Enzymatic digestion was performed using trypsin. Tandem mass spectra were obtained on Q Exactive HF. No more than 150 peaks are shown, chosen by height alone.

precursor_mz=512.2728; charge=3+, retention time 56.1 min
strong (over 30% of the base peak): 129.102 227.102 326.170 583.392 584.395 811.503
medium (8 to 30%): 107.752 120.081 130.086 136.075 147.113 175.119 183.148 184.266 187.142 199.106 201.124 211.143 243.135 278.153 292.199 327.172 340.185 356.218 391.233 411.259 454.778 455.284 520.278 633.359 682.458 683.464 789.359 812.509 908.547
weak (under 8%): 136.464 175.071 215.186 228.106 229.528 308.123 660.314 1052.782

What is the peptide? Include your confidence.
SSIKEDEILEIMK
Probability correct: 0.99

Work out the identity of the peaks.
129.102 is y1-18; 147.113 is y1; 633.359 is y5; 789.359 is b7; 278.153 is y2; 130.086 is y1-17; 520.278 is y4; 391.233 is y3; 175.071 is b2; 660.314 is b6
Apparently also in the isolation window: LPEVPIVVR [z=2] - 175.119 is y1; 211.143 is b2; 340.185 is b3; 583.392 is y5; 682.458 is y6; 811.503 is y7; 908.547 is y8